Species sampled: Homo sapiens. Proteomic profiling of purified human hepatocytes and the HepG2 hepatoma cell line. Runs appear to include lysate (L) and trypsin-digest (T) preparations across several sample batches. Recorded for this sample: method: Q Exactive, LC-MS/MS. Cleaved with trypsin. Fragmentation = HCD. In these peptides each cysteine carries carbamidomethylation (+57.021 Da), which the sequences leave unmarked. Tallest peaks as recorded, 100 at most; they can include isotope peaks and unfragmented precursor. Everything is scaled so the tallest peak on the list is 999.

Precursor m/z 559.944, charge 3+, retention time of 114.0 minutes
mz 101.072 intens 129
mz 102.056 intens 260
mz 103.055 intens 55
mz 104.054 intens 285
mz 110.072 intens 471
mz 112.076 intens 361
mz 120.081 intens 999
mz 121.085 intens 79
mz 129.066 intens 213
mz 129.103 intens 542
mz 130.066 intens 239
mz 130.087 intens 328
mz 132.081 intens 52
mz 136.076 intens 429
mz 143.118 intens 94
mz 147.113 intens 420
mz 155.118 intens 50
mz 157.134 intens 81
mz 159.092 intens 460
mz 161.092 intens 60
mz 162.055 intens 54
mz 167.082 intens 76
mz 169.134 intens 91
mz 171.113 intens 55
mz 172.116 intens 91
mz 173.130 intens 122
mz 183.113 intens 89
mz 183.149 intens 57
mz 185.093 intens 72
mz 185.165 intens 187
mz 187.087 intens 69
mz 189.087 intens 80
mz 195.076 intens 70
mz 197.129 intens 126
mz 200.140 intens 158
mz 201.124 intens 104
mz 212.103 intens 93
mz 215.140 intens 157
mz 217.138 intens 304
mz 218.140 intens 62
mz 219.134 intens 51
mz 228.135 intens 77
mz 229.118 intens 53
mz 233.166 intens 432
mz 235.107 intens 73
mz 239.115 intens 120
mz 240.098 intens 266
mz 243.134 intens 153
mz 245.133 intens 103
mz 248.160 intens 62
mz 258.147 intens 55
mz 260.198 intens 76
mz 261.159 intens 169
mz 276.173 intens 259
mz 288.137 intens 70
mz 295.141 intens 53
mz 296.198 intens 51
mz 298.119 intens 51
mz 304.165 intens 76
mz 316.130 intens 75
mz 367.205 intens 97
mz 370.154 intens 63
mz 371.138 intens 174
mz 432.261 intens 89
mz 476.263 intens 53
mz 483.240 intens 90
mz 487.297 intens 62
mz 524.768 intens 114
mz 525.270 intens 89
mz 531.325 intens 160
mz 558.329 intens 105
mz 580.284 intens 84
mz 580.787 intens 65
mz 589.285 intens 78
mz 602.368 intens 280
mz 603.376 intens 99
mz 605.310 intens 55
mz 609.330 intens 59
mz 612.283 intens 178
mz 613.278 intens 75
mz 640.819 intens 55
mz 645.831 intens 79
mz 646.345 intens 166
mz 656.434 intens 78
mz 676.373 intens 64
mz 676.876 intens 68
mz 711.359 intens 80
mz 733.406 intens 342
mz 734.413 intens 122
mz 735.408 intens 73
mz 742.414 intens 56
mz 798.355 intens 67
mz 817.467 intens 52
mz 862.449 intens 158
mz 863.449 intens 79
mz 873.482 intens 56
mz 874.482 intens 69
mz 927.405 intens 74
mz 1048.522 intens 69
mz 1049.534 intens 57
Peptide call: QQMLEWEMAVREK - high
Modifications: none; Formula: C72H116N20O22S2; Explained intensity: 43%; Taxon: Homo sapiens
Fragment assignments: 129.103 y(1)-H2O; 159.092 imm W; 147.113 y(1); 733.406 y(6); 130.087 y(1)-NH3; 104.054 imm M; 602.368 y(5); 240.098 b(2)-NH3; 102.056 imm E; 130.066 y(2)-NH3 2+; 612.283 b(5)-H2O; 371.138 b(3)-NH3; 531.325 y(4); 862.449 y(7); 101.072 a(1); 734.413 y(6) isotope; 239.115 b(2)-H2O; 524.768 y(8) 2+; 603.376 y(5) isotope; 367.205 y(6) 2+; 483.240 b(4)-H2O; 525.270 y(8) 2+ isotope; 432.261 y(3); 580.284 y(9)-H2O 2+; 711.359 y(11) 2+; 645.831 y(10) 2+; 863.449 y(7) isotope; 589.285 y(9) 2+; 613.278 b(5)-NH3; 927.405 b(7)-H2O; 1048.522 y(8); 798.355 b(6)-H2O; 580.787 y(9)-H2O 2+ isotope; 370.154 b(3)-H2O; 1049.534 y(8) isotope; 258.147 y(2)-H2O